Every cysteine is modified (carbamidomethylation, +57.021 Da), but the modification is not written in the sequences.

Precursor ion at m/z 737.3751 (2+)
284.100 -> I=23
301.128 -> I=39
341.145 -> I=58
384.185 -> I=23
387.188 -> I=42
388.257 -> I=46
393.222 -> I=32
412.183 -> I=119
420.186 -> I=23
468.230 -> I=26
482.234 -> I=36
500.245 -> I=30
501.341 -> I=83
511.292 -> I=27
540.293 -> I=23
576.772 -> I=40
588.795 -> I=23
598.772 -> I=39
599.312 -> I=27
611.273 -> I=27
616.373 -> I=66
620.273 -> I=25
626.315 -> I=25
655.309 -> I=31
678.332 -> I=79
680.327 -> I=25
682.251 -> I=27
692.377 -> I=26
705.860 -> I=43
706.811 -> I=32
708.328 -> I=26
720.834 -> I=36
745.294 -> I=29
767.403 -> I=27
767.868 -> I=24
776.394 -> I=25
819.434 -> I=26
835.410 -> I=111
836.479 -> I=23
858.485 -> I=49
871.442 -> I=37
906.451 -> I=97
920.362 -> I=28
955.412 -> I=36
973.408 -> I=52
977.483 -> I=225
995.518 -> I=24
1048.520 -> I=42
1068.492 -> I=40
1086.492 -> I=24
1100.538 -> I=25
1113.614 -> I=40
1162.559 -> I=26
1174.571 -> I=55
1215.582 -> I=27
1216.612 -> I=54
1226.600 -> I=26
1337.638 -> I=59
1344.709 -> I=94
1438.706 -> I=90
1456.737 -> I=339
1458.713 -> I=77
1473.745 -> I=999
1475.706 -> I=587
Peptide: EKENDELDIQLK
Confidence: 0.90
Elemental formula: C62H104N16O25
Matched intensity: 36%
Protein: Protein diaphanous homolog 2 (DIAPH2, O60879)
Residues the ladder does not order: N4-D5, Q10-K12
Fragment ions:
  1473.745 parent
  1344.709 y11
  501.341 y4
  616.373 y5
  1216.612 y10
  973.408 b8
  858.485 y7
  388.257 y3
  387.188 b3
  1068.492 b9-18
  598.772 b10-18^2+
  955.412 b8-18
  655.309 b11-18^2+
  745.294 b6
  1086.492 b9

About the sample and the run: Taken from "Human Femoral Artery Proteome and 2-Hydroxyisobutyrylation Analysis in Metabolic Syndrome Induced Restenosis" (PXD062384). Sample origin: Homo sapiens. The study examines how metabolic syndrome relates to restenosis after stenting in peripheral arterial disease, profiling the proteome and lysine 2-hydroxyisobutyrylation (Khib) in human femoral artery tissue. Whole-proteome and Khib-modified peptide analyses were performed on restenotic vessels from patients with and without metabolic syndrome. Cleavage enzyme: trypsin. Instrument used: timsTOF Pro. Multiply charged fragments may be listed at their singly charged m/z, since the data were charge-deconvoluted.